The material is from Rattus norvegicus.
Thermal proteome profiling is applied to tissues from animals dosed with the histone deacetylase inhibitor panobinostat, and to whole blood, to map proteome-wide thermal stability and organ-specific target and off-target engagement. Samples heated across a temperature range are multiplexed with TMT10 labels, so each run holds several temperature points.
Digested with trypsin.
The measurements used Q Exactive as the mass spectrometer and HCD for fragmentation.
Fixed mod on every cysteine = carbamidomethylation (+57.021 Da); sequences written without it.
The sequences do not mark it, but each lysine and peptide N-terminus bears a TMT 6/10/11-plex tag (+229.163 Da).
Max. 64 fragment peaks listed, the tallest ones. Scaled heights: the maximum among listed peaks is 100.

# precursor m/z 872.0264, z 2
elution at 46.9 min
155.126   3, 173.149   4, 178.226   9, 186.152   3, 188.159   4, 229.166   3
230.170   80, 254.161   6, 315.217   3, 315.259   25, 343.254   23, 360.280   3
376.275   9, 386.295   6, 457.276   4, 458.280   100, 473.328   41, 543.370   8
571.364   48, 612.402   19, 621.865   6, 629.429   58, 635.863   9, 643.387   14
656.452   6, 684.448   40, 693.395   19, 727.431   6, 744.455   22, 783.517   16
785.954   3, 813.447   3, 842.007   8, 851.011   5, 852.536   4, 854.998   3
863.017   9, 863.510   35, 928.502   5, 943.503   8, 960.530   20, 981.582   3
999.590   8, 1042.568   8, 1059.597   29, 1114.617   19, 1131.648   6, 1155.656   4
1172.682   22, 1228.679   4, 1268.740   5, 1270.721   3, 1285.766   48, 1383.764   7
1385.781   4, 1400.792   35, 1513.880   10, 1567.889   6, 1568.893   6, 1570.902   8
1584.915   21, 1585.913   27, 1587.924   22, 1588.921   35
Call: IDLIVSEDRPK (almost certain, 99%)
Molecular formula: C72[13C]8H137N17[15N]2O23
Calculated mass: 1742.0344 Da
Mass error: +2.2 ppm
Intensity explained: 77%
Backbone bonds with an ion: 9 of 10
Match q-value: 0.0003
Fragment matches: tag ion at 230.170, int. RP at 254.161, a1+ at 315.259, b1+ at 343.254, y1+ at 376.275, b2+ at 458.280, y2+ at 473.328, a3+ at 543.370, b3+ at 571.364, y3-NH3+ at 612.402, y3+ at 629.429, b9++ at 635.863, y9++ at 643.387, a4+ at 656.452, b4+ at 684.448, y4-NH3+ at 727.431, y4+ at 744.455, b5+ at 783.517, b6-H2O+ at 852.536, precursor-H2O++ at 863.017, precursor-NH3++ at 863.510, y6-NH3+ at 943.503, y6+ at 960.530, b7-H2O+ at 981.582, b7+ at 999.590, y7-NH3+ at 1042.568, y7+ at 1059.597, b8+ at 1114.617, y8-NH3+ at 1155.656, y8+ at 1172.682, y9-NH3+ at 1268.740, b9+ at 1270.721, y9+ at 1285.766, y10-NH3+ at 1383.764, y10+ at 1400.792